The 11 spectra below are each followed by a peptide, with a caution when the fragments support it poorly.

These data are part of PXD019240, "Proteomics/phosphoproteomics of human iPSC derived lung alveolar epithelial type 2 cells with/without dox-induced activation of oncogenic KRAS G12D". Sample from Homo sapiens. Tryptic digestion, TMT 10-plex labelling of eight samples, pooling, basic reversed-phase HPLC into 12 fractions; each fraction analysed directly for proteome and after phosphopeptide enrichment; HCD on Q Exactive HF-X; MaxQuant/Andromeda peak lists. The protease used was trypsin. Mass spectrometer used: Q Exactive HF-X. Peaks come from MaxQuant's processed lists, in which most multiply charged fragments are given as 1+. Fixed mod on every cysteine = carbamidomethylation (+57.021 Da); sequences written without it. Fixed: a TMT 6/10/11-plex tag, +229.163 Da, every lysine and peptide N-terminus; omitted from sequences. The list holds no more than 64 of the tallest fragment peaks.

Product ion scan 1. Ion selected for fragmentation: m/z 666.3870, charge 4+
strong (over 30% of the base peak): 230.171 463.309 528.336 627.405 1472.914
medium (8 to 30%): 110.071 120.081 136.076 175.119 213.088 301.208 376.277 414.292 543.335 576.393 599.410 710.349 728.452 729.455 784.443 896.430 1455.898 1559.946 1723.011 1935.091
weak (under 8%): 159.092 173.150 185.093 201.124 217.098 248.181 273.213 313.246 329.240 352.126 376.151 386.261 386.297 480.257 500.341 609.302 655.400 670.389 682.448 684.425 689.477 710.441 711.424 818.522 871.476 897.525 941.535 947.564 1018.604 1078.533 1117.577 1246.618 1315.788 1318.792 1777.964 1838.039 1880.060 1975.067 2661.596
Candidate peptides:
  ALNVTPDYSPKAEELLSK (high)
Elemental formula: C112[13C]12H203N24[15N]3O36; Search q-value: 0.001; Source protein: Tetratricopeptide repeat protein 5 (TTC5, Q8N0Z6); Location: 77-94; Neutral mass: 2661.519 Da
Ions assigned: y1+ = 376.28, y2+ = 463.31, y3+ = 576.39, y4+ = 689.48, y5+ = 818.52, y6+ = 947.56, y7+ = 1018.60, y9+ = 1472.91, y10+ = 1559.95, y11+ = 1723.01, y12+ = 1838.04, y13+ = 1935.09, b1+ = 301.21, b2+ = 414.29, b3+ = 528.34, b4+ = 627.41, b5+ = 728.45, y9-NH3+ = 1455.90, b5-H2O+ = 710.44, b5-NH3+ = 711.42, a1+ = 273.21, a2+ = 386.30, a3+ = 500.34, a4+ = 599.41, int SP = 185.09, int VT = 201.12, int PD = 213.09, int PDY = 376.15, int PKAE = 655.40, int PKAEE = 784.44, int PKAEEL = 897.53, immonium Y = 136.08, intact tag = 230.17

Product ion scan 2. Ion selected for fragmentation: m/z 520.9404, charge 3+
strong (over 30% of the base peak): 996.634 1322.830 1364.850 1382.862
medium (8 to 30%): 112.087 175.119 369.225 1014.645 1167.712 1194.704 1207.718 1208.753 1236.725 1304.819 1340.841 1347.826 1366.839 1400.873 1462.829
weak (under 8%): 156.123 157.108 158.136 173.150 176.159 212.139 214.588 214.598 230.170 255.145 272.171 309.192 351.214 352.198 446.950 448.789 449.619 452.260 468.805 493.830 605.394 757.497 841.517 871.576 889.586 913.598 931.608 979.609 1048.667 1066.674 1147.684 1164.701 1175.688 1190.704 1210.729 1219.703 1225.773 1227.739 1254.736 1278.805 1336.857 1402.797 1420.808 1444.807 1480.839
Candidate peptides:
  TKS(+79.97)RT(+79.97)PPR (medium)
  T(+79.97)KSRT(+79.97)PPR (very low)
Source protein: Serine/arginine repetitive matrix protein 2 (SRRM2, Q9UQ35); Location: 1680-1687; Neutral mass: 1559.799 Da
Ions assigned (top candidate): y1+ = 175.12, y2+ = 272.17, y3+ = 369.23, y1-H2O+ = 157.11, y2-NH3+ = 255.15, y3-H2O+ = 351.21, y3-NH3+ = 352.20, y4-H3PO4+ = 452.26, b3-H3PO4+ = 757.50, b4-H3PO4+ = 913.60, immonium R-NH3 = 112.09, intact tag = 230.17

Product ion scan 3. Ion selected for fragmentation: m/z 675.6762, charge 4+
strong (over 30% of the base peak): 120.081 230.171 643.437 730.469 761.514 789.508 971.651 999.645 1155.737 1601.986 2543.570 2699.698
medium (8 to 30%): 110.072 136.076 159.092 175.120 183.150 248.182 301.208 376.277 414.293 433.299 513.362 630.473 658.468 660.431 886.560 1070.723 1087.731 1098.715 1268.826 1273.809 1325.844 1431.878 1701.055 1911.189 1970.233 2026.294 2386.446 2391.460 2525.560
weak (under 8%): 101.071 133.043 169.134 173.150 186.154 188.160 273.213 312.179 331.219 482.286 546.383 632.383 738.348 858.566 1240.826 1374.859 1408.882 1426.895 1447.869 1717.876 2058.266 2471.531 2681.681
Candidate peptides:
  AKMPIVGLGTWKSPLGK (high)
Elemental formula: C115[13C]16H219N25[15N]4O28S; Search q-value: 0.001; Source protein: Aldo-keto reductase family 1 member B10 (AKR1B10, O60218); Location: 11-27; Neutral mass: 2698.676 Da
Ions assigned: y1+ = 376.28, y2+ = 433.30, y3+ = 546.38, y4+ = 643.44, y5+ = 730.47, y6+ = 1087.73, y7+ = 1273.81, y8+ = 1374.86, y9+ = 1431.88, y11+ = 1601.99, y12+ = 1701.06, y14+ = 1911.19, b1+ = 301.21, b2+ = 658.47, b3+ = 789.51, b4+ = 886.56, b5+ = 999.65, b6+ = 1098.72, b7+ = 1155.74, b8+ = 1268.83, b9+ = 1325.84, b10+ = 1426.90, b12+ = 1970.23, b10-H2O+ = 1408.88, a1+ = 273.21, a2+ = 630.47, a3+ = 761.51, a4+ = 858.57, a5+ = 971.65, a6+ = 1070.72, a8+ = 1240.83, prec+ = 2699.70, immonium W = 159.09, intact tag = 230.17

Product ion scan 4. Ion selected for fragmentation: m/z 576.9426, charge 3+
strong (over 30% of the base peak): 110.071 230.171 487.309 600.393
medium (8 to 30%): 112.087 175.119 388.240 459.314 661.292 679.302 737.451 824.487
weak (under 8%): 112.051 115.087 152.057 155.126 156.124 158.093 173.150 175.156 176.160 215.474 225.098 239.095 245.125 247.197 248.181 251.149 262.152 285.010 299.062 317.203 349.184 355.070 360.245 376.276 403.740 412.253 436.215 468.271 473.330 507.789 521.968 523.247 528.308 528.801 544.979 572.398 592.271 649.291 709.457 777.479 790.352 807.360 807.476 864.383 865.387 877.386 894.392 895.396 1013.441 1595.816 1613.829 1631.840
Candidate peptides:
  SAVLHSQSS(+79.97)SSSSR (medium)
  SAVLHSQS(+79.97)SSSSSR (very low)
Source protein: Chromodomain-helicase-DNA-binding protein 1-like (CHD1L, Q86WJ1); Location: 880-893; Neutral mass: 1727.806 Da
Ions assigned (top candidate): y1+ = 175.12, y2+ = 262.15, y3+ = 349.18, y4+ = 436.22, y5+ = 523.25, b1+ = 317.20, b2+ = 388.24, b3+ = 487.31, b4+ = 600.39, b5+ = 737.45, b6+ = 824.49, y1-NH3+ = 158.09, y2-NH3+ = 245.13, y6-H3PO4+ = 592.27, y7-H3PO4+ = 679.30, y8-H3PO4+ = 807.36, y9-H3PO4+ = 894.39, b6-H2O++ = 403.74, a2+ = 360.25, a3+ = 459.31, a4+ = 572.40, a5+ = 709.46, int HS = 225.10, int LH = 251.15, immonium H = 110.07, immonium R-NH3 = 112.09, intact tag = 230.17

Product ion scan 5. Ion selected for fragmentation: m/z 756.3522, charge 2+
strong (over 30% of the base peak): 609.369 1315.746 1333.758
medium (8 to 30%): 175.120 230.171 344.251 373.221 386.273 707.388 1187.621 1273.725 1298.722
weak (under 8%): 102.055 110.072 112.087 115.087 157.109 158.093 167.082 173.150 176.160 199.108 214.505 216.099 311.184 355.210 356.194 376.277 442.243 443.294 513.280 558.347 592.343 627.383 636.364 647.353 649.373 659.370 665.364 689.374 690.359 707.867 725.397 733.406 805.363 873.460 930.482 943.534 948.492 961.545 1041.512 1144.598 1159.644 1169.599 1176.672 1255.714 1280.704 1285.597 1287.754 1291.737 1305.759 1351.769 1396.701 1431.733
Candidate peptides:
  RGPS(+79.97)PPAS(+79.97)PTR (high)
Elemental formula: C55[13C]4H101N18[15N]O23P2; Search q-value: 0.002; Source protein: Serine/threonine-protein kinase N3 (PKN3, Q6P5Z2); Location: 541-551; Neutral mass: 1510.690 Da
Ions assigned: y1+ = 175.12, y3+ = 373.22, y7+ = 805.36, b1+ = 386.27, b2+ = 443.29, y1-H2O+ = 157.11, y1-NH3+ = 158.09, y3-H2O+ = 355.21, y3-NH3+ = 356.19, y4-H3PO4+ = 442.24, y5-H3PO4+ = 513.28, y7-H3PO4+ = 707.39, b4-H3PO4+ = 609.37, b8-H3PO4+ = 1041.51, immonium R-NH3 = 112.09, intact tag = 230.17

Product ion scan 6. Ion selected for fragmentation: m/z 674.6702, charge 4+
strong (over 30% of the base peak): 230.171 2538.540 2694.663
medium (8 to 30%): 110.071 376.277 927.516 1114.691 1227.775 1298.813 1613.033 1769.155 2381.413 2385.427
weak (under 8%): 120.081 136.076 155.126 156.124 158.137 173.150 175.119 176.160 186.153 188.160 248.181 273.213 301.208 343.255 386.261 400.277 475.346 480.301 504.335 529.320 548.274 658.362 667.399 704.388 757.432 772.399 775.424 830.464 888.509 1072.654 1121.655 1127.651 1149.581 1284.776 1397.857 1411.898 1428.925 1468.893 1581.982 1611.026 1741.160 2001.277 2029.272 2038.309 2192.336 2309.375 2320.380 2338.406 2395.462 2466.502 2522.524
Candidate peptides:
  AVEEVKLAIKPYYQK (high)
Elemental formula: C116[13C]16H215N23[15N]4O31; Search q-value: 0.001; Source protein: Splicing factor, arginine/serine-rich 19 (SCAF1, Q9H7N4); Location: 1217-1231; Neutral mass: 2694.652 Da
Ions assigned: y1+ = 376.28, y2+ = 504.34, y3+ = 667.40, y4+ = 830.46, y5+ = 927.52, y6+ = 1284.78, y7+ = 1397.86, y8+ = 1468.89, y9+ = 1581.98, y11+ = 2038.31, y14+ = 2395.46, b1+ = 301.21, b2+ = 400.28, b3+ = 529.32, b4+ = 658.36, b5+ = 757.43, b6+ = 1114.69, b7+ = 1227.78, b8+ = 1298.81, b9+ = 1411.90, b10+ = 1769.16, b12+ = 2029.27, b13+ = 2192.34, b14+ = 2320.38, a1+ = 273.21, a10+ = 1741.16, a12+ = 2001.28, immonium Y = 136.08, intact tag = 230.17

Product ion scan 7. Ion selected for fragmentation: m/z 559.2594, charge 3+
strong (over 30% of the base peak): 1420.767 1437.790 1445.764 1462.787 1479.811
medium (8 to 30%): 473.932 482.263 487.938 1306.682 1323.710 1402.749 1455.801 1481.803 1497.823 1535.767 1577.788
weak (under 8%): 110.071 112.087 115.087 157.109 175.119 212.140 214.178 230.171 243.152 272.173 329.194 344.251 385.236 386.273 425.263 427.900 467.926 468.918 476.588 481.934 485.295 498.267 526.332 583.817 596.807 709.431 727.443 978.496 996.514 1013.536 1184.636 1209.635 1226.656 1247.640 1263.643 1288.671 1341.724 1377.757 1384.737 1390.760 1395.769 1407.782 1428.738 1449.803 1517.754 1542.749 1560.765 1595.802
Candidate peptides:
  RAS(+79.97)S(+79.97)REDGRPR (fairly high)
Elemental formula: C57[13C]4H109N24[15N]O26P2; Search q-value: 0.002; Source protein: A-kinase anchor protein 17A (AKAP17A, Q02040); Location: 608-618; Neutral mass: 1674.756 Da
Ions assigned: y1+ = 175.12, y2+ = 272.17, y4+ = 485.30, y4++ = 243.15, b1+ = 386.27, y1-H2O+ = 157.11, b3-H3PO4+ = 526.33, immonium R-NH3 = 112.09, intact tag = 230.17

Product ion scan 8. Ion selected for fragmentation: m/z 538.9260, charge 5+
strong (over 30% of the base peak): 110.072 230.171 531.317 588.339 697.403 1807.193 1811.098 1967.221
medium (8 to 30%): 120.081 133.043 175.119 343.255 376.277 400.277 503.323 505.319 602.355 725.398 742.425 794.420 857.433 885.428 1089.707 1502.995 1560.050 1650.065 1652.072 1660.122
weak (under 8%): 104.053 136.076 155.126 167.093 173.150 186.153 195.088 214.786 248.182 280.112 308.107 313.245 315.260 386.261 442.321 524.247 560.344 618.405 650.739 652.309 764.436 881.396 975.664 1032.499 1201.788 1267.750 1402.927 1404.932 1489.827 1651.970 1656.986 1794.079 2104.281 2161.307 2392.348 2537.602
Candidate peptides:
  LGMGHCFVKLNKLEK (high)
Elemental formula: C111[13C]16H212N26[15N]4O28S2; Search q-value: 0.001; Source protein: RNA polymerase-associated protein CTR9 homolog (CTR9, Q6PD62); Location: 202-216; Neutral mass: 2689.594 Da
Ions assigned: y1+ = 376.28, y2+ = 505.32, y3+ = 618.41, y4+ = 975.66, y5+ = 1089.71, y7+ = 1560.05, b1+ = 343.26, b2+ = 400.28, b3+ = 531.32, b4+ = 588.34, b5+ = 725.40, b6+ = 885.43, b7+ = 1032.50, a1+ = 315.26, a3+ = 503.32, a4+ = 560.34, a5+ = 697.40, a6+ = 857.43, int GH-CO = 167.09, int GH = 195.09, int CF-CO = 280.11, int CF = 308.11, int CFVK = 764.44, immonium M = 104.05, immonium H = 110.07, immonium F = 120.08, immonium C(cam) = 133.04, intact tag = 230.17

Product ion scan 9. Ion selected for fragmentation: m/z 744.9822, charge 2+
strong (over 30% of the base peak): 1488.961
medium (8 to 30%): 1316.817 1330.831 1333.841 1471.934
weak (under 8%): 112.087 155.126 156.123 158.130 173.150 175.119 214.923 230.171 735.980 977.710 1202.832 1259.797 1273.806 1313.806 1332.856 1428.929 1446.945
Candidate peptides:
  GKQGGKAR (low)
Neutral mass: 1487.950 Da
Ions assigned: y1+ = 175.12, prec-H2O++ = 735.98, prec+ = 1488.96, immonium R-NH3 = 112.09, intact tag = 230.17

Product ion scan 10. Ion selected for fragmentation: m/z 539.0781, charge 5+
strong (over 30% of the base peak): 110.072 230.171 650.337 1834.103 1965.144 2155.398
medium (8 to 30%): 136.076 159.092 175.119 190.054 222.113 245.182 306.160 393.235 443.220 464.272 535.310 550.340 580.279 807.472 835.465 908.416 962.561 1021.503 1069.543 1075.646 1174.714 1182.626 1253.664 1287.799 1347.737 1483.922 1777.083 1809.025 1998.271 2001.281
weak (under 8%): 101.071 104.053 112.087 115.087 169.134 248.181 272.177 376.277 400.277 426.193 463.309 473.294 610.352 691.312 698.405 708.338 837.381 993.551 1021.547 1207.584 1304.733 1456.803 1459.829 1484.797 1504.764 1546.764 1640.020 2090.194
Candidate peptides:
  YAADPQDKHWLAEQHHMR (high)
Elemental formula: C114[13C]8H181N33[15N]2O32S; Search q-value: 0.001; Source protein: Deoxynucleotidyltransferase terminal-interacting protein 1 (DNTTIP1, Q9H147); Location: 242-259; Neutral mass: 2690.354 Da
Ions assigned: y1+ = 175.12, y2+ = 306.16, y3+ = 443.22, y3++ = 222.11, y4+ = 580.28, y5+ = 708.34, y6+ = 837.38, y7+ = 908.42, y8+ = 1021.50, y9+ = 1207.58, b1+ = 393.24, b2+ = 464.27, b3+ = 535.31, b4+ = 650.34, b8+ = 1347.74, b9+ = 1484.80, y3-NH3+ = 426.19, y5-NH3+ = 691.31, a9+ = 1456.80, int DK = 473.29, int DKH = 610.35, int PQDK = 698.41, int PQDKH = 835.47, int PQDKHW = 1021.55, immonium Q = 101.07, immonium M = 104.05, immonium H = 110.07, immonium R-NH3 = 112.09, immonium Y = 136.08, immonium W = 159.09, intact tag = 230.17

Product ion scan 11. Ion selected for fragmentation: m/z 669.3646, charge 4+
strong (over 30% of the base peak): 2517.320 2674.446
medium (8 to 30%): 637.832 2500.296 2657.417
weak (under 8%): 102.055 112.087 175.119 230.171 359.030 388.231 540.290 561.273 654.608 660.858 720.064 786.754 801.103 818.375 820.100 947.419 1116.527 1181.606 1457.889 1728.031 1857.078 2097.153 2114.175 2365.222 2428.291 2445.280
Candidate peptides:
  SEDQEEGGRPKKEEAAAR (fairly high)
Elemental formula: C103[13C]12H191N30[15N]3O39; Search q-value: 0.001; Source protein: E3 ubiquitin-protein ligase ZNF598 (ZNF598, Q86UK7); Location: 364-381; Neutral mass: 2673.429 Da
Ions assigned: y1+ = 175.12, y4+ = 388.23, y9+ = 1457.89, y12+ = 1728.03, y13+ = 1857.08, y15+ = 2114.18, b3+ = 561.27, b5+ = 818.38, b6+ = 947.42, b13+++ = 720.06, b15+++ = 786.75, y15-NH3+ = 2097.15, prec+ = 2674.45, immonium E = 102.06, immonium R-NH3 = 112.09, intact tag = 230.17